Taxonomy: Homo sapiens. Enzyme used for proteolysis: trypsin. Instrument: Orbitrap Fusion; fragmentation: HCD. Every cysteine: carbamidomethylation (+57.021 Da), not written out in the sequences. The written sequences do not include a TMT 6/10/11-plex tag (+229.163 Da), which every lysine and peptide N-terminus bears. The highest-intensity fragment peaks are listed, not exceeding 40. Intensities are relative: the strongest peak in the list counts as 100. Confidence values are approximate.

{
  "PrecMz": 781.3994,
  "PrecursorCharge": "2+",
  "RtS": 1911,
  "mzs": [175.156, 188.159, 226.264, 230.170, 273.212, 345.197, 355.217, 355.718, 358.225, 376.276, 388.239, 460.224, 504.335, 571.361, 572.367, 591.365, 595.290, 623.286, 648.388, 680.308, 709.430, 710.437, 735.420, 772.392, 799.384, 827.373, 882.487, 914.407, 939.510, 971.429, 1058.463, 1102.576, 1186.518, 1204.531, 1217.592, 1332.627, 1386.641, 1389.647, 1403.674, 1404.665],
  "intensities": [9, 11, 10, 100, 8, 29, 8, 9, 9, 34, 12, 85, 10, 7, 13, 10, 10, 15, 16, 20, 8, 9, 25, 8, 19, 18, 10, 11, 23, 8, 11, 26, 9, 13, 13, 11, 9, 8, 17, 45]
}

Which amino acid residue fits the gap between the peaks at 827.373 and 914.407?
It works out to 87.034, which fits serine (S) (residue mass 87.032).

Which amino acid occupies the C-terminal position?
K (lysine).

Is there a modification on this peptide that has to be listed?
No modifications to list.

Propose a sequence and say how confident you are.
DDYGFSGSQK
Estimated confidence: confident, 99%

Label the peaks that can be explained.
ion	m/z
intact tag	230.170
b1+	345.197
y1+	376.276
b2+	460.224
y2+	504.335
y3+	591.365
a3+	595.290
b3+	623.286
y4+	648.388
b4+	680.308
y5+	735.420
parent-H2O++	772.392
a5+	799.384
b5+	827.373
y6+	882.487
b6+	914.407
y7+	939.510
b7+	971.429
b8+	1058.463
y8+	1102.576
b9+	1186.518
y9+	1217.592